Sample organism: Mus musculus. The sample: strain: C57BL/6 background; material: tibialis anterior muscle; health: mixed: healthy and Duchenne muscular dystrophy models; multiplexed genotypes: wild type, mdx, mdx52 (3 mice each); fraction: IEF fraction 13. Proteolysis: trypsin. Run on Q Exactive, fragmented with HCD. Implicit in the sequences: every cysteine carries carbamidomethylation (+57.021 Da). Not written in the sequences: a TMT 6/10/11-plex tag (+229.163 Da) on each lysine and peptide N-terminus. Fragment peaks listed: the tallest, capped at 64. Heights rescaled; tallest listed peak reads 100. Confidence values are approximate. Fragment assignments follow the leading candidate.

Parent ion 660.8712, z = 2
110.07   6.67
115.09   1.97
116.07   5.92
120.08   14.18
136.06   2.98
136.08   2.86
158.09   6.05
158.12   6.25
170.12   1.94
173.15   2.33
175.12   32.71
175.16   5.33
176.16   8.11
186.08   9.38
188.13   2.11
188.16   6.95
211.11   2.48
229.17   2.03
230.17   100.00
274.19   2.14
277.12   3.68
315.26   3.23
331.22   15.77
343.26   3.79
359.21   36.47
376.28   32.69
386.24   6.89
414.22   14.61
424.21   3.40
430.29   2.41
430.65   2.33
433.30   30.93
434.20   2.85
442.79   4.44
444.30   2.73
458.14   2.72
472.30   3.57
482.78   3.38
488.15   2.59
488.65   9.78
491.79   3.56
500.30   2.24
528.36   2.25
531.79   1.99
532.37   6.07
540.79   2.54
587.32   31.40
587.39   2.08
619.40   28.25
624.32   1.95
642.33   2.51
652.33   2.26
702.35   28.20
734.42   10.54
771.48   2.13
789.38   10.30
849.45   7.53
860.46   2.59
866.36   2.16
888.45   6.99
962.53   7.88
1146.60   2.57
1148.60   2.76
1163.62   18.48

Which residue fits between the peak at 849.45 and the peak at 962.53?
It works out to 113.08, which fits leucine or isoleucine (L/I) (residue mass 113.08).

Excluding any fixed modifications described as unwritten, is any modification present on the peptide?
Negative.

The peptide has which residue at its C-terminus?
Lysine, symbol K.

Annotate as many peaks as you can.
y1: 376.28
y2: 433.30
y3: 532.37
y4: 619.40
y5: 734.42
y6: 849.45
y7: 962.53
b1: 359.21
b2: 472.30
b3: 587.32
b4: 702.35
b5: 789.38
b6: 888.45
a1: 331.22
a2: 444.30
a6: 860.46
tag ion: 230.17

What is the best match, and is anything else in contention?
1) EIDDSVGK (high, 90%)

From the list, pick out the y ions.
y1, y2, y3, y4, y5, y6 and y7.

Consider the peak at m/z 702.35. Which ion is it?
mz=702.35; ion=b4; description=the first 4 residues (EIDD), charge 1+